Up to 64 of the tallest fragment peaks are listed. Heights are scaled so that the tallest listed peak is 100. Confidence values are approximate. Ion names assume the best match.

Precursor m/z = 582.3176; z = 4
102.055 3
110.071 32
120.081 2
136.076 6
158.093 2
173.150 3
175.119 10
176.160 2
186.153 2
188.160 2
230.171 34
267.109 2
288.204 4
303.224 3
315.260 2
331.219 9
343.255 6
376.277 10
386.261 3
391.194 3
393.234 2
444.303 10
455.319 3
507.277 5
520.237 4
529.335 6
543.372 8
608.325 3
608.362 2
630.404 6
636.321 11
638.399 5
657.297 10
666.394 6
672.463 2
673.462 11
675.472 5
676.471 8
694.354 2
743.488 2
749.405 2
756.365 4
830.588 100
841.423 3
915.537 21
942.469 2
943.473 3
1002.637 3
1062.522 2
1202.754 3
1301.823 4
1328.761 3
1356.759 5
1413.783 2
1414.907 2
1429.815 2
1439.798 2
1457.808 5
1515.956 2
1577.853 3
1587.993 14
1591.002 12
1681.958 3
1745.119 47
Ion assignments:
imm E: 102.055
imm H: 110.071
imm Y: 136.076
y1-NH3: 158.093
y1: 175.119
cleaved tag: 230.171
y3: 391.194
b1: 393.234
b2: 507.277
y4: 520.237
a3: 608.325
SYK[TMT6plex] internal: 608.362
b3: 636.321
y5: 657.297
b4: 749.405
y6: 756.365
a7: 1328.761
b7: 1356.759
a8: 1429.815
b8-H2O: 1439.798
b8: 1457.808
y11: 1577.853
Best candidate: [TMT6plex]-YNELSYK[TMT6plex]TIVHESER
Reliability: 99%
Modified residues: a TMT 6/10/11-plex tag on the N-terminus and a TMT 6/10/11-plex tag on K7
Calculated mass: 2325.2371 Da
Intensity explained: 31%
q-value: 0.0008
Organism: Homo sapiens
Observed mass: 2325.241 Da
Residues the ladder does not order: S5-K7, S13-E14

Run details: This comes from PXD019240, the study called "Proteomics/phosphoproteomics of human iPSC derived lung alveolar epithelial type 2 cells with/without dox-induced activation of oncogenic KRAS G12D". The origin of the sample is Homo sapiens. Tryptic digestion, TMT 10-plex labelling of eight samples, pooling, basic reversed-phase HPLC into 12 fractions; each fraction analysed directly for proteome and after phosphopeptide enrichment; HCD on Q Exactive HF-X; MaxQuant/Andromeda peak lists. Sample conditions: strain: iPSC line with NKX2-1 GFP and SFTPC tdTomato reporters; material: iPSC-derived alveolar epithelial type 2 cells; genotype: doxycycline-inducible KRAS G12D in AAVS1; extract: whole proteome; tmt mix: doxycycline vs vehicle. Proteins were subjected to digestion with trypsin. Acquired on Q Exactive HF-X. Peaks come from MaxQuant's processed lists, in which most multiply charged fragments are given as 1+.